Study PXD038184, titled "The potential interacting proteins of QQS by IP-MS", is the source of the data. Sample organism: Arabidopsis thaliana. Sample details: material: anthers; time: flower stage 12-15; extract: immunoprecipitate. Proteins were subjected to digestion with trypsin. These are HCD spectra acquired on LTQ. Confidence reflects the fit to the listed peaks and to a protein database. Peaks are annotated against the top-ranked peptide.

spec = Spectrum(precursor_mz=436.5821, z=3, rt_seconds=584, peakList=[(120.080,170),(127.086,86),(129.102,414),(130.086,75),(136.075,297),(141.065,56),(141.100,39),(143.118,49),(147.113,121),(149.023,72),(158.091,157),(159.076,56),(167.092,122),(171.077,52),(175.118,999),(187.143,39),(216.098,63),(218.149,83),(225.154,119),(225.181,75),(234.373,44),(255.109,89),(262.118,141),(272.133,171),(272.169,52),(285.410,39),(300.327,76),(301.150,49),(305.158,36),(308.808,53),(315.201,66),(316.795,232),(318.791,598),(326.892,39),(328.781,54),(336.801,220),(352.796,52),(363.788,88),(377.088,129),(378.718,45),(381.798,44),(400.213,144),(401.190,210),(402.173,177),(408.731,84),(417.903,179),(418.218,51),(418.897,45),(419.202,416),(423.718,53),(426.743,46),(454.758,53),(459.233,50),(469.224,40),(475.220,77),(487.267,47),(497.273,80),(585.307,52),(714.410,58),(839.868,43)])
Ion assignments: 129.102 is y1-H2O | 130.086 is y1-NH3 | 147.113 is y1 | 218.149 is y2 | 301.150 is b2 | 315.201 is y3 | 400.213 is b3 | 454.758 is y9++ | 497.273 is b4 | 714.410 is y7
Possible identities:
- D(cam)KVPPPSSKPAK [0.30]
- (cam)-DKVPPPSSKPAK [0.05]
These differ only in where the modification sits.
Measured neutral mass: 1306.724 Da